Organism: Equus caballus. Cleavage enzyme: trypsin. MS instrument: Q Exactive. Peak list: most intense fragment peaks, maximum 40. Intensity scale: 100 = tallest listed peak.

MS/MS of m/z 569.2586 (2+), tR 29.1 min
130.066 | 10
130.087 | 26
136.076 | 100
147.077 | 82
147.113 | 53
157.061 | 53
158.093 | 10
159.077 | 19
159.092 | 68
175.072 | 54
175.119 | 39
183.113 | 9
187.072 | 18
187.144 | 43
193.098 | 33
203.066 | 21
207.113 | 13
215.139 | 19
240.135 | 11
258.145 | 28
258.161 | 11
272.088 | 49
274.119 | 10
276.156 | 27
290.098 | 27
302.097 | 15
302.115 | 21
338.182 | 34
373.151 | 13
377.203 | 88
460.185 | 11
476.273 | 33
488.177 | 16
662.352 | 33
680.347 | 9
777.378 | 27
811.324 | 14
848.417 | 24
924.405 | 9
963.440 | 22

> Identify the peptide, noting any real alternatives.
SSDADWVTEK
Reliability: 0.99
Competing matches: none close

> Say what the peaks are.
130.087 -> y1-NH3 | 147.077 -> a2 | 147.113 -> y1 | 157.061 -> b2-H2O | 159.077 -> int(DA-CO) | 159.092 -> immonium W | 175.072 -> b2 | 187.072 -> int(DA) | 203.066 -> int(SD) | 258.145 -> y2-H2O | 272.088 -> b3-H2O | 274.119 -> int(DW-CO) | 276.156 -> y2 | 290.098 -> b3 | 302.097 -> int(DAD) | 302.115 -> int(DW) | 373.151 -> int(ADW) | 377.203 -> y3 | 476.273 -> y4 | 488.177 -> int(DADW) | 662.352 -> y5 | 777.378 -> y6 | 848.417 -> y7 | 963.440 -> y8

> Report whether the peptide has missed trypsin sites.
No, none.